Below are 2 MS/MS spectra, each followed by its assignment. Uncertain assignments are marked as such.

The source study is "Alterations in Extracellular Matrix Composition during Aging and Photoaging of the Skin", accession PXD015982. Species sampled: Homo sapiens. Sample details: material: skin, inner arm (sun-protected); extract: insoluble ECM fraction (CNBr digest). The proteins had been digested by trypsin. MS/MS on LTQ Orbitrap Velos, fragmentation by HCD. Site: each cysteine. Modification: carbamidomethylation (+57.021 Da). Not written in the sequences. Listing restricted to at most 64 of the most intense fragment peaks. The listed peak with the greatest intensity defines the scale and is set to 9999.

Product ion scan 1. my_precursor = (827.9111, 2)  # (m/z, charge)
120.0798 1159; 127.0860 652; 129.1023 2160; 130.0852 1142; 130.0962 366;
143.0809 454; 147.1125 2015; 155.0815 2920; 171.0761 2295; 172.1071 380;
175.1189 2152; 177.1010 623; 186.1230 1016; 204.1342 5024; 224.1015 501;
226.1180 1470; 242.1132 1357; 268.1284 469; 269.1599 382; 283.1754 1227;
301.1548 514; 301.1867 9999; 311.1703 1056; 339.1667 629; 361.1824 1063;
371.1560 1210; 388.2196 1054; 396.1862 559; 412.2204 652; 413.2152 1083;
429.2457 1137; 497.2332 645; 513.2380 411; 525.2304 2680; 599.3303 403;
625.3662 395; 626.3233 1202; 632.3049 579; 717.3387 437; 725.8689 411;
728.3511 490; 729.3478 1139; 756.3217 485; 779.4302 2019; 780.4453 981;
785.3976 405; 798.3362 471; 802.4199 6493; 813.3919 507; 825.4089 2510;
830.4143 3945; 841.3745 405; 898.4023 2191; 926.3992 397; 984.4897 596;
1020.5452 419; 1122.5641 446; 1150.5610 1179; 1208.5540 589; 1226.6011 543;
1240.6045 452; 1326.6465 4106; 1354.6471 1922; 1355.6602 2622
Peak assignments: y1 +K 147.1125 | y2 +G 204.1342 | y3 +P 301.1867 | y8 728.3511 | y9 +P 825.4089 | b8 830.4143 | b10 +PG 984.4897 | b14 1354.6471 | y1-H2O 129.1023 | y1-NH3 130.0852 | y2-H2O 186.1230 | y3-H2O 283.1754 | y4-H2O 412.2204 | y15-H2O(2+) 725.8689 | b8-NH3 813.3919 | b12-H2O 1150.5610 | a8 802.4199 | a14 1326.6465 | internal GPS-H2O 224.1015 | internal GPS 242.1132 | internal PGPS 339.1667 | internal PSGE 371.1560 | internal PGPSG 396.1862 | internal PGPSGE 525.2304 | imm(F) 120.0798 | b14 isotope 1355.6602
Match: GERGFP[Oxidation]GLPGPSGEPGK
Match confidence: 35%
Next best: other - 65%

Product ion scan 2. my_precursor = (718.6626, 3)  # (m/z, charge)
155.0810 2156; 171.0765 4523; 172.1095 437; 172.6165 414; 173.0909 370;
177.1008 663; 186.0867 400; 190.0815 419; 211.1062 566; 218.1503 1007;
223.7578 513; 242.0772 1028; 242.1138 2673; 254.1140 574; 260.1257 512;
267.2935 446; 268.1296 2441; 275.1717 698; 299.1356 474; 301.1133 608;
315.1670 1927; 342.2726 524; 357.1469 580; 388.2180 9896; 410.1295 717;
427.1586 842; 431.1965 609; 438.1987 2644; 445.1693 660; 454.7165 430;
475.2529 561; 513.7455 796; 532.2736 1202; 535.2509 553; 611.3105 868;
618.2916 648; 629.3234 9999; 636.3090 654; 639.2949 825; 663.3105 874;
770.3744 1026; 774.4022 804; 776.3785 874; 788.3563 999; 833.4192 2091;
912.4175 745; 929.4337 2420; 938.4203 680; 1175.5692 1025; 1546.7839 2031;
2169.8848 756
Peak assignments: y2 +AK 218.1503 | y3 +G 275.1717 | y4 +P[Oxidation] 388.2180 | y5 +S 475.2529 | y6 +G 532.2736 | y7 +P 629.3234 | y7(2+) 315.1670 | y9 +GF 833.4192 | y13 1175.5692 | y17(2+) 770.3744 | b5 445.1693 | y7-H2O 611.3105 | b3-H2O 242.0772 | b5-H2O 427.1586 | internal GP 155.0810 | internal P[Oxidation]G 171.0765 | internal TA 173.0909 | internal GQ 186.0867 | internal PP[Oxidation] 211.1062 | internal QP[Oxidation] 242.1138 | internal P[Oxidation]GP 268.1296 | internal GQP[Oxidation] 299.1356 | internal DGQ 301.1133 | internal P[Oxidation]GPP[Oxidation]G 438.1987 | internal P[Oxidation]GPP[Oxidation]GP 535.2509
Match: GSDGQP[Oxidation]GPP[Oxidation]GPP[Oxidation]GTAGFPGSP[Oxidation]GAK
Match confidence: 35%
Next best: other - 65%